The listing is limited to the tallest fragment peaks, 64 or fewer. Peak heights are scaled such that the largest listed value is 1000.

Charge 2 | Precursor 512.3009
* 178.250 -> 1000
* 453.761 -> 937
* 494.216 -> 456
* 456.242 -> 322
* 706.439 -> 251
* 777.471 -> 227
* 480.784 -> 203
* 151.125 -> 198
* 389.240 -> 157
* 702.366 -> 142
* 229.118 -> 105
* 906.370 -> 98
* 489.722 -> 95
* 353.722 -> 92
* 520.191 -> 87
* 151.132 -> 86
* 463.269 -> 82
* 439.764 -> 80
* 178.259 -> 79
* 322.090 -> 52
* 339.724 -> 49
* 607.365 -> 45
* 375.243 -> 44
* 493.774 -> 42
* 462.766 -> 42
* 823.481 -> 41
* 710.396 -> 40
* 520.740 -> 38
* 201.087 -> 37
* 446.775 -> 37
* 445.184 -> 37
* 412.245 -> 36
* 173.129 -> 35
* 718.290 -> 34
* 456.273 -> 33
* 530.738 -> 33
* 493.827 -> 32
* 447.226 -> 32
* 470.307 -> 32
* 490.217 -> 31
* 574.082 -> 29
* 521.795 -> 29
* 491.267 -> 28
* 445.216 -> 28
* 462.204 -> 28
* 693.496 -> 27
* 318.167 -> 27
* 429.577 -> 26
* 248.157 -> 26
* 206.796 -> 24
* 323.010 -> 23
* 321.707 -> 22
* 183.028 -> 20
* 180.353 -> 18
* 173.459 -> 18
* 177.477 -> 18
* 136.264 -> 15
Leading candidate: SILRHVAEV
Conf.: confident
Modified residues: none; Elemental formula: C45H78N14O13; Bonds covered: 7 of 8; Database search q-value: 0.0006; Organism: Homo sapiens; Residues the ladder does not order: S1-I2
Peak assignments:
318.167  y3
710.396  y6
823.481  y7
412.245  y7++
470.307  b4
607.365  b5
706.439  b6
353.722  b6++
777.471  b7
389.240  b7++
453.761  b8++
229.118  y2-H2O
173.129  a2

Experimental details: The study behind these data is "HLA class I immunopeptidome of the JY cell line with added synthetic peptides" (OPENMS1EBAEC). Species of origin: Homo sapiens. Protease treatment was omitted before the peptides were measured. Fragmented using CID.